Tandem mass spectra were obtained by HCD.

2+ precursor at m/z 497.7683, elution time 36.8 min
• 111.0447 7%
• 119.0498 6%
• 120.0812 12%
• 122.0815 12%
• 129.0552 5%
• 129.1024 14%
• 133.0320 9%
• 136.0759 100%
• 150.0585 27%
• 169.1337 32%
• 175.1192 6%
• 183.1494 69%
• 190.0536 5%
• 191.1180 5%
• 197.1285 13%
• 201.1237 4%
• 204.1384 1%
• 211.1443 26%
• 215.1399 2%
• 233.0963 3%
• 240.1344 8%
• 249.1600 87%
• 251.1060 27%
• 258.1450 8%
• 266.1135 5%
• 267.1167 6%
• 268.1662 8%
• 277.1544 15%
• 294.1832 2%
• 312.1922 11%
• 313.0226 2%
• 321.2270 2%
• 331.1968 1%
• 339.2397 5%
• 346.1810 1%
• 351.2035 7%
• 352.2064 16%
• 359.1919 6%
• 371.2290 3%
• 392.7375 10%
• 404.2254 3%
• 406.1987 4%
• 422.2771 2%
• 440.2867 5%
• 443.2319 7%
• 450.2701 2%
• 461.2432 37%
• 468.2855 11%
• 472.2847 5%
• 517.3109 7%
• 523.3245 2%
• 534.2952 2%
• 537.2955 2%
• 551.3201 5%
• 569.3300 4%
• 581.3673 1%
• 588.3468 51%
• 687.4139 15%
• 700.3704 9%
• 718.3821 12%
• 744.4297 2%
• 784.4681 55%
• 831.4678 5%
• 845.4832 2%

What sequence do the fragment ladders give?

For the precursor at m/z 497.7683 in charge state 2+, the neutral mass is 993.522 Da.

y ions read from the C-terminal end; the starting point is water plus a proton (19.018):
y1 150.0585: +131.0407 = M
y2 251.1060: +101.0475 = T
y4 461.2432: +210.1372 = possibly L/I + P (order not shown)
y6 718.3821: +257.1389 = possibly E + K, or R + T (order not shown)
y7 831.4678: +113.0857 = L/I
Subtracting the last y ion from MH+: 163.06 = Y

b ions in order from the N-terminus, measured from a proton (1.007):
b2 277.1544: +276.1471 = possibly L/I + Y (order not shown)
b3 406.1987: +129.0443 = E
b4 534.2952: +128.0965 = K
b6 744.4297: +210.1345 = possibly L/I + P (order not shown)
b7 845.4832: +101.0535 = T
How far from the last b ion to MH+ minus water? 131.04 = M

These singly charged ions give only part of the sequence: YLEK<210.1345>TM. I and L are not distinguished.

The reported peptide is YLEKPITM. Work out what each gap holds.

PI weighs 210.137, for the gap of 210.1345.
The whole peptide comes to 993.521 Da, against 993.522 measured.

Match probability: 98%
Peak annotations: 136.0759 = Imm-Y, 150.0585 = y1, 183.1494 = PI-CO internal, 197.1285 = IT-H2O internal, 211.1443 = PI internal, 215.1399 = IT internal, 233.0963 = y2-H2O, 240.1344 = EK-H2O internal, 249.1600 = a2, 251.1060 = y2, 258.1450 = EK internal, 277.1544 = b2, 294.1832 = PIT-H2O internal, 312.1922 = PIT internal, 339.2397 = KPI internal, 346.1810 = y3-H2O, 371.2290 = LEK internal, 406.1987 = b3, 440.2867 = KPIT internal, 443.2319 = y4-H2O, 461.2432 = y4, 468.2855 = LEKP internal, 534.2952 = b4, 700.3704 = y6-H2O, 718.3821 = y6, 744.4297 = b6, 831.4678 = y7, 845.4832 = b7